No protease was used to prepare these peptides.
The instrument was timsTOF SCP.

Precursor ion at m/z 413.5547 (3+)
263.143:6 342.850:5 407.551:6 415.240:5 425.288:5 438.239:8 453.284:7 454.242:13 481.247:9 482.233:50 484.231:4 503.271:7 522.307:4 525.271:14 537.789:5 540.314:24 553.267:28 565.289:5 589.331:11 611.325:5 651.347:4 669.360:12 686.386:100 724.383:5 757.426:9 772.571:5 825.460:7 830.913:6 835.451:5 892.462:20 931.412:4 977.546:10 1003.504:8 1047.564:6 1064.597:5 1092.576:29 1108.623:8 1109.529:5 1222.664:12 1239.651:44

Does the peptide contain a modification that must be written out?
Nope.

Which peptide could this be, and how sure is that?
GRMHAPGKGLSQ, high

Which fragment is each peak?
686.39 y7
482.23 b4
1092.58 b11
553.27 b5
540.31 int PGKGLS
892.46 b9
525.27 a5
454.24 a4
669.36 y7-NH3
589.33 y6
757.43 y8
453.28 int PGKGL
503.27 b10 2+
407.55 parent-H2O 3+
835.45 b8
537.79 b11-H2O 2+
1064.60 a11

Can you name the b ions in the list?
b4, b5, b8, b9, b10 and b11.

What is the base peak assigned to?
m/z 686.386 is due to y7, that is, the last 7 residues (PGKGLSQ), charge 1+.

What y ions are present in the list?
y6, y7 and y8.